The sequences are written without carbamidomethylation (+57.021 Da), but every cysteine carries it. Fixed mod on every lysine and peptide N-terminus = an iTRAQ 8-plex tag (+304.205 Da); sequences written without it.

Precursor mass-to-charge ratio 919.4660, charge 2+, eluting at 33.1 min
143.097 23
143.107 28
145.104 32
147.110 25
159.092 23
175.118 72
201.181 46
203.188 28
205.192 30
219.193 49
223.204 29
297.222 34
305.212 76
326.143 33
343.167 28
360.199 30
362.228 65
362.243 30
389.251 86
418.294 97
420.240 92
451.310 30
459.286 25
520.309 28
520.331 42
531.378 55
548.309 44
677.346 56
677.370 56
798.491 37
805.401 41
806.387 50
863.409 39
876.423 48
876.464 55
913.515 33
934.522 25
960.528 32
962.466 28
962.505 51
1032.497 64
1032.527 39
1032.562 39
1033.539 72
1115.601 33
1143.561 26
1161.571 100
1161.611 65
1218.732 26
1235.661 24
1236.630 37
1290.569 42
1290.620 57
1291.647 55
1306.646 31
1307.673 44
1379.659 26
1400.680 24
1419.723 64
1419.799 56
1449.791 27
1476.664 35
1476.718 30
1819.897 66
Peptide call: GWEEGVAQMSVGQR
Certainty: very high, 99%
Mods: only the fixed ones; Molecular formula: C71[13C]7H124N23[15N]O25S; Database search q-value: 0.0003; Neutral mass: 1836.917 Da; Stretches of unproven order: M9-S10, G12-Q13
Peak identities:
- immonium W, 159.092
- y1, 175.118
- cleaved tag, 305.212
- y3-NH3, 343.167
- y3, 360.199
- b1, 362.228
- a2, 520.309
- b2, 548.309
- b3, 677.346
- y7, 805.401
- b4, 806.387
- b5, 863.409
- y8, 876.423
- b6, 962.505
- y10, 1032.527
- b7, 1033.539
- b8-H2O, 1143.561
- b8, 1161.571
- y12, 1290.620
- b10, 1379.659
- y13, 1476.664

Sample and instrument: Biological source: Felis catus. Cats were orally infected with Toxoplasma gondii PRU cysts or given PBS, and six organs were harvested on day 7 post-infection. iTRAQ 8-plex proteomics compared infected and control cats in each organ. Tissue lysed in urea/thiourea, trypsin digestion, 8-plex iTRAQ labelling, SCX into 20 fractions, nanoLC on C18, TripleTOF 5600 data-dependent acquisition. Sample conditions: time: 7 days post-infection. Cleaved with trypsin. Measured on TripleTOF 5600.